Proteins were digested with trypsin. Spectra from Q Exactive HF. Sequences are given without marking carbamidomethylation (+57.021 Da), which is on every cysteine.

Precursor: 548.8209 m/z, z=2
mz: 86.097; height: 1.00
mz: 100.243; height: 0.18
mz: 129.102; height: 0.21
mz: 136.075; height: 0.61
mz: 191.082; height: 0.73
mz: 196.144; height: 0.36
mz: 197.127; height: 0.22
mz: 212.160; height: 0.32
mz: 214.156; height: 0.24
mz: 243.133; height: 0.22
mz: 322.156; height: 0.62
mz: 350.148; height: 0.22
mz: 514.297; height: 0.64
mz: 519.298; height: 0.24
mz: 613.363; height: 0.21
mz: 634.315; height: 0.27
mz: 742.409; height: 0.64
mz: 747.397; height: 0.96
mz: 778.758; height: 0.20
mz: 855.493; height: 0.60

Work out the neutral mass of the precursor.
1095.627 Da. Working: subtract the proton mass 1.00728 from the m/z, then multiply by 2.

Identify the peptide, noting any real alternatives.
QIIEVPLER
Estimated probability: 0.99

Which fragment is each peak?
L/I immonium at 86.097 | a(2) at 214.156 | y(4) at 514.297 | y(5) at 613.363 | y(6) at 742.409 | y(7) at 855.493

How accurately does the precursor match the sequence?
The deviation from the calculated m/z of 548.8217 is -1.4 ppm.

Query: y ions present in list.
y4, y5, y6 and y7.